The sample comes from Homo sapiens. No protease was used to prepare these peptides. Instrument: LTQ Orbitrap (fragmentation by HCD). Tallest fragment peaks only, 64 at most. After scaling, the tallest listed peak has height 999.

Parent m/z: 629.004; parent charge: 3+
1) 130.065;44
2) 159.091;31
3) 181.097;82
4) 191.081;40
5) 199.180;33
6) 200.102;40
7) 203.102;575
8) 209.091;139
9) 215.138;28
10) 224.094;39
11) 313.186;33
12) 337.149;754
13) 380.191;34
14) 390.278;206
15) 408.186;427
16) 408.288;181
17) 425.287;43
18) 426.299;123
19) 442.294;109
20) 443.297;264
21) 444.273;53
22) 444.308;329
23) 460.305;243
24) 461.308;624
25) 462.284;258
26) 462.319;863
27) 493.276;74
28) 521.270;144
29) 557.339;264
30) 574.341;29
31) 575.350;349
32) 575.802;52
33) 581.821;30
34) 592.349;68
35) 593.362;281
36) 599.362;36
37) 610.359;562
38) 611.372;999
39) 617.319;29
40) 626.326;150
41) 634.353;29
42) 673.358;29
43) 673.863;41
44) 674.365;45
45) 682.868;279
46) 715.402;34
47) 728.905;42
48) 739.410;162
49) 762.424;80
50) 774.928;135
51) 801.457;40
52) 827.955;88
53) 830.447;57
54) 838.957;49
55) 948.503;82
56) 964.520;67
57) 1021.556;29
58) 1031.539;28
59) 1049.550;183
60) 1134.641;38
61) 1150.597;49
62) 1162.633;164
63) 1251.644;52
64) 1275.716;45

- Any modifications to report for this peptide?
  Yep: cyclisation to pyroglutamate on the N-terminus.

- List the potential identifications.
    [-17.0265]-QPQAIITWYKRGGSLPS - 99%

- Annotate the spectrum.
  203.102 (y2); 673.358 (y7); 801.457 (y8); 964.520 (y9); 1150.597 (y10); 575.802 (y10++); 1251.644 (y11); 626.326 (y11++); 682.868 (y12++); 739.410 (y13++); 774.928 (y14++); 838.957 (y15++); 209.091 (b2); 337.149 (b3); 408.186 (b4); 521.270 (b5); 634.353 (b6); 673.863 (y12-H2O++); 830.447 (y15-NH3++); 191.081 (b2-H2O); 181.097 (a2); 380.191 (a4); 493.276 (a5); 313.186 (int(QAI)); 159.091 (imm(W)); 674.365 (y12-H2O++ isotope)

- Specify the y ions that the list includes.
  y2, y7, y8, y9, y10, y11, y12, y13, y14 and y15.

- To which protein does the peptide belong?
  Basement membrane-specific heparan sulfate proteoglycan core protein (HSPG2, P98160), residues 2656 to 2672.

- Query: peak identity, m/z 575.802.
  It is y10++ at m/z 575.802: the last 10 residues (WYKRGGSLPS), charge 2+.

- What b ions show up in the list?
  b2, b3, b4, b5 and b6.